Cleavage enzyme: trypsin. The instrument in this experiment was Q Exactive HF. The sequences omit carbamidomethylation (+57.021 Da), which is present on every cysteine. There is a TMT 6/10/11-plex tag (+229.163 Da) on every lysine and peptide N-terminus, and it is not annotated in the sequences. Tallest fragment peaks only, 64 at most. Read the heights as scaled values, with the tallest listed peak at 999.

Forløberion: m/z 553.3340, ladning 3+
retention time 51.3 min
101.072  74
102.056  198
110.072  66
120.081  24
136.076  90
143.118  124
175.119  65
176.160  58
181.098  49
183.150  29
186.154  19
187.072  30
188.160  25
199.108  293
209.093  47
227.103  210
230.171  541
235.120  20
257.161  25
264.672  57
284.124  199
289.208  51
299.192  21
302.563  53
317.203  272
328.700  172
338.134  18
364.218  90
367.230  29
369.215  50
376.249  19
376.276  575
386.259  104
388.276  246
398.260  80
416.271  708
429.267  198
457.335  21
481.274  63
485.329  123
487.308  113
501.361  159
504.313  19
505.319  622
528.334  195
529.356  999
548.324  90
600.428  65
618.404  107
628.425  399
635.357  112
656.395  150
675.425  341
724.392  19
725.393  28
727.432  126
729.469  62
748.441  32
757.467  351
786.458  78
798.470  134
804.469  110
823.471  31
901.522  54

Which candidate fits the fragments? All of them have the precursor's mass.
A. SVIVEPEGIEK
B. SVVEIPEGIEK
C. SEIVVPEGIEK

Final answer: A, SVIVEPEGIEK.

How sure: firm, 99%
Fragment matches:
m/z 529.36: b3
m/z 416.27: b2
m/z 505.32: y2
m/z 376.28: y1
m/z 230.17: cleaved tag
m/z 628.43: b4
m/z 757.47: b5
m/z 675.43: y4
m/z 199.11: int(EP-28)
m/z 317.20: b1
m/z 388.28: a2
m/z 227.10: int(EP)
m/z 284.12: int(PEG)
m/z 102.06: imm(E)
m/z 501.36: a3
m/z 487.31: y2-18
m/z 804.47: y5
m/z 618.40: y3
m/z 398.26: b2-18
m/z 786.46: y5-18
m/z 600.43: a4
m/z 729.47: a5
m/z 901.52: y6
m/z 289.21: a1
m/z 209.09: int(EP-18)
m/z 187.07: int(EG)